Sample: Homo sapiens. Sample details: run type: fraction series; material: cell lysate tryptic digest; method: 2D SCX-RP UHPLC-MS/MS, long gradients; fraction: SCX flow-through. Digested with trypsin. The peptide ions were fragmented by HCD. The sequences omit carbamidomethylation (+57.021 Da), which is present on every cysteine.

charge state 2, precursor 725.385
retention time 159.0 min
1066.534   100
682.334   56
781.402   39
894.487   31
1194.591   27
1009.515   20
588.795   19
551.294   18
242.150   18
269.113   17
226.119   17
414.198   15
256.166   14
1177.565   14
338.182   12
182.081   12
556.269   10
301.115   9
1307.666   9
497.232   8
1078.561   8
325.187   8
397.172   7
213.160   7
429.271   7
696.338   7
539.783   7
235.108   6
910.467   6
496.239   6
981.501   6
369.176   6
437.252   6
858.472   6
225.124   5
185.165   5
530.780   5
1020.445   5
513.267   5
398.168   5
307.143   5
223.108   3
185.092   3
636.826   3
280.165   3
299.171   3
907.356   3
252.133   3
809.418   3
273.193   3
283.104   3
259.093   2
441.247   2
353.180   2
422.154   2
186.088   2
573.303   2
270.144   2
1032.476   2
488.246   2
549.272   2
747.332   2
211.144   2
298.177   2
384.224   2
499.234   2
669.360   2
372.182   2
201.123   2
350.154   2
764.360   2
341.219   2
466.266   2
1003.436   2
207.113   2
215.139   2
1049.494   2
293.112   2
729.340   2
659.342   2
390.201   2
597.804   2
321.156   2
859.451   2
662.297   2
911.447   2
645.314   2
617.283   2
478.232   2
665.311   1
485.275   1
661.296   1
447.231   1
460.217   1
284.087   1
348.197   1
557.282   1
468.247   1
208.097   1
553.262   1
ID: (+43.01)-VLQGDLVMNVYR (high, 99%)
Mods: carbamylation on the N-terminus | Share of listed intensity explained: 63% | Protein match: Fatty acid synthase (FASN, P49327) | Species: Homo sapiens | Neutral mass: 1448.755 Da
Ion assignments: 185.165 is internal LV-CO | 186.088 is internal QG | 213.160 is internal LV | 242.150 is internal LQ | 256.166 is b2 | 299.171 is internal LQG | 301.115 is internal QGD | 321.156 is y2-NH3 | 338.182 is y2 | 384.224 is b3 | 414.198 is internal LQGD | 437.252 is y3 | 441.247 is b4 | 551.294 is y4 | 556.269 is b5 | 588.795 is y10-H2O^2 | 597.804 is y10^2 | 665.311 is y5-NH3 | 669.360 is b6 | 682.334 is y5 | 781.402 is y6 | 894.487 is y7 | 1009.515 is y8 | 1066.534 is y9 | 1177.565 is y10-NH3 | 1194.591 is y10 | 1307.666 is y11